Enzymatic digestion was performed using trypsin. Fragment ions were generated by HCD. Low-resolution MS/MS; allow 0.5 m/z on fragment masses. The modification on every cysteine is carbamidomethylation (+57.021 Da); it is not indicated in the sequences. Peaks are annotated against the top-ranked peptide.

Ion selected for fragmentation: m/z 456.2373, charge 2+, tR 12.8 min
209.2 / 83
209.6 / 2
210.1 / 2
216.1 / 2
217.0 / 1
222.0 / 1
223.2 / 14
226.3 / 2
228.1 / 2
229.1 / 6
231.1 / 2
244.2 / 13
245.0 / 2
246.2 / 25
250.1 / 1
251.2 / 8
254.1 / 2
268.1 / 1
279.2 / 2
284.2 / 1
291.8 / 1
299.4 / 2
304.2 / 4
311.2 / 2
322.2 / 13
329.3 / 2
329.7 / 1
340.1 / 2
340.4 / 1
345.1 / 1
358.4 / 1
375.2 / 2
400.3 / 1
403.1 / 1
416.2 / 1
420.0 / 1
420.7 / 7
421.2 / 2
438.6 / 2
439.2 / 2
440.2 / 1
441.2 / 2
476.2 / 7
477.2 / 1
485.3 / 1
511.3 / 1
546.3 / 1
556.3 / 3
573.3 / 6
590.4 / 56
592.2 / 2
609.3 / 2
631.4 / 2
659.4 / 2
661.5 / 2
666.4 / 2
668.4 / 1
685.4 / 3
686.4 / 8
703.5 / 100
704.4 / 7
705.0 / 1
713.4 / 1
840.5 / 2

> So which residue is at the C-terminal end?
R = arginine.

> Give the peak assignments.
246.2 y2, 375.2 y3, 476.2 y4, 590.4 y5, 703.5 y6, 420.7 y7++, 209.2 b2, 322.2 b3, 228.1 y2-H2O, 229.1 y2-NH3, 573.3 y5-NH3, 685.4 y6-H2O, 686.4 y6-NH3, 304.2 b3-H2O, 477.2 y4 13C, 704.4 y6 13C

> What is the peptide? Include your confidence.
AHLNTEAR
Estimated probability: 99%

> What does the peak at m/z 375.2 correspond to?
The peak at m/z 375.2 is assigned to y3, which represents the last 3 residues (EAR), charge 1+.

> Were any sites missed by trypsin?
Count: 0.